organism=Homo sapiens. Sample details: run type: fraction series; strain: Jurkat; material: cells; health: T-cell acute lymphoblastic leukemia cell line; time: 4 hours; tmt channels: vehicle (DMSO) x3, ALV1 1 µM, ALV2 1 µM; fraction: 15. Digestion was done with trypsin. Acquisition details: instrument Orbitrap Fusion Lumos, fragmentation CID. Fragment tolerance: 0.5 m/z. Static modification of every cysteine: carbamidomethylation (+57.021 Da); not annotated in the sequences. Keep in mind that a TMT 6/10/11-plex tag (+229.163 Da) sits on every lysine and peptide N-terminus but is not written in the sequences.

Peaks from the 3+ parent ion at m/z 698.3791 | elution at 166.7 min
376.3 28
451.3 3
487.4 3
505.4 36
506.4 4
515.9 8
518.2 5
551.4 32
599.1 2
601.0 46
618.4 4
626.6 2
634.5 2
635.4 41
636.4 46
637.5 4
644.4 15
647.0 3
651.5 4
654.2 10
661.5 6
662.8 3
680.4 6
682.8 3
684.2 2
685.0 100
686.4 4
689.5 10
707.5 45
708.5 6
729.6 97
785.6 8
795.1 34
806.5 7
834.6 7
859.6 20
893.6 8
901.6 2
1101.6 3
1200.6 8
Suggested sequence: EAAASEIEAVSVAMEK
Confidence: 99%
Modified residues: only the fixed ones
Formula: C84[13C]8H155N19[15N]2O31S
Calculated monoisotopic mass: 2092.1128 Da
Matched intensity: 87%
Bond coverage: 9 of 15
Source protein: DNA excision repair protein ERCC-5 (ERCC5, P28715)
Order not fixed by the main ion series: E1-I7
Labelled peaks:
m/z 376.3: y(1)
m/z 487.4: y(2)-H2O
m/z 505.4: y(2)
m/z 506.4: y(2) M+1
m/z 515.9: b(8) 2+
m/z 551.4: b(9) 2+
m/z 601.0: b(10) 2+
m/z 618.4: y(3)-H2O
m/z 635.4: b(11)-H2O 2+
m/z 636.4: y(3)
m/z 637.5: y(3) M+1
m/z 644.4: b(11) 2+ or y(10)-H2O 2+
m/z 685.0: b(12)-H2O 2+
m/z 689.5: y(4)-H2O
m/z 707.5: y(4)
m/z 708.5: y(4) M+1
m/z 729.6: b(13) 2+
m/z 795.1: b(14) 2+
m/z 806.5: y(5)
m/z 893.6: y(6)
m/z 901.6: b(7)
m/z 1101.6: b(9)
m/z 1200.6: b(10)